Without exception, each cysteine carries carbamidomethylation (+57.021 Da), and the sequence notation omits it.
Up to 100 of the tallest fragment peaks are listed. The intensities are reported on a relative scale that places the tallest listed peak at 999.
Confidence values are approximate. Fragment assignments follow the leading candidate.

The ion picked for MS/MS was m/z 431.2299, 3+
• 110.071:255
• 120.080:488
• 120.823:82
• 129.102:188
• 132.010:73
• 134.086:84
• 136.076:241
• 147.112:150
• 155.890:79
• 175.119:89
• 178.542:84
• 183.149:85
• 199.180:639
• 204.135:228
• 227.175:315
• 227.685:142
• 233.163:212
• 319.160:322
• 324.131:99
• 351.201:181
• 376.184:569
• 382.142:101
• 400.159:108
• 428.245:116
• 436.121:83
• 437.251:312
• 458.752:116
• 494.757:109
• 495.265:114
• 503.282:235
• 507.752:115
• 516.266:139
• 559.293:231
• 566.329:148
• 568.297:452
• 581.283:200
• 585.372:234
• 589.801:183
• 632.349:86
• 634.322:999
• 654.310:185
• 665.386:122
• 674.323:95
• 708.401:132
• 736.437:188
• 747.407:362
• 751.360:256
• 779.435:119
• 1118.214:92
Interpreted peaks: y1 = 147.112, y2 = 204.135, y3 = 351.201, y5 = 566.329, y6 = 665.386, y7 = 736.437, y8++ = 437.251, y9++ = 494.757, y10++ = 568.297, y8-H2O++ = 428.245, y10-H2O++ = 559.293, a1 = 129.102, int(DHA) = 324.131, int(FDH) = 400.159, imm H = 110.071, imm F = 120.080
Proposed sequence: (+43.01)-LFDHAVSKFGK [0.20]; or LFDHAVSK(+43.01)FGK [0.15]; or other [0.65]
The site of the modification is ambiguous.
Precursor neutral mass: 1290.668 Da

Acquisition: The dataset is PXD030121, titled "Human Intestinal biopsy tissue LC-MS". Species of origin: Homo sapiens. Biopsy ground in liquid nitrogen, TCA/acetone precipitation, urea solubilisation, reduction/alkylation, trypsin digestion; EASY-nLC 1200 nanoflow LC, Orbitrap Exploris 480, label-free. Experimental condition: material: colon biopsy tissue; clinical group: severe ulcerative colitis; treatment: none (no infliximab history). Proteins were cut into peptides with trypsin. Instrument: Orbitrap Exploris 480; fragmentation: HCD.